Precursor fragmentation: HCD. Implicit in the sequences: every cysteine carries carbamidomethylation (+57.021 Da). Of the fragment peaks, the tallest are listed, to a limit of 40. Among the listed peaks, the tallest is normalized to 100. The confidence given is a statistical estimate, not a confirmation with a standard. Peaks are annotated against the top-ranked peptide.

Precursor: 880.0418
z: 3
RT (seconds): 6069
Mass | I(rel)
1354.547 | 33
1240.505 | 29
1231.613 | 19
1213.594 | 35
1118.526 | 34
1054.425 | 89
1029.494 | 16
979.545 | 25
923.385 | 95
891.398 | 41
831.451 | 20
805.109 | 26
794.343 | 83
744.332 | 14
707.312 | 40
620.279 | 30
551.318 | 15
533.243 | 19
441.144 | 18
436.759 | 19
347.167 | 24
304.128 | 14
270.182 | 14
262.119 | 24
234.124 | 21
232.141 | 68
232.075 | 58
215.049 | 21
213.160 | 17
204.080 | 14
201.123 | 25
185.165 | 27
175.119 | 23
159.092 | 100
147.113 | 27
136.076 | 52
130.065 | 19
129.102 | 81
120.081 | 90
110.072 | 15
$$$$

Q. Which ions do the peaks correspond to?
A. 120.081 imm F | 136.076 imm Y | 159.092 imm W | 175.119 y1 | 201.123 int. SL | 204.080 a2 | 232.075 b2 | 232.141 y2 | 234.124 int. FN-CO | 262.119 int. FN | 347.167 y3 | 533.243 y4 | 620.279 y5 | 707.312 y6 | 794.343 y7 | 923.385 y8 | 1054.425 y9 | 1240.505 y10 | 1354.547 y11

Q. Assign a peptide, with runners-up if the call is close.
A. ACYGGTASLFNAANWMESSSWDGR (prob. 99%)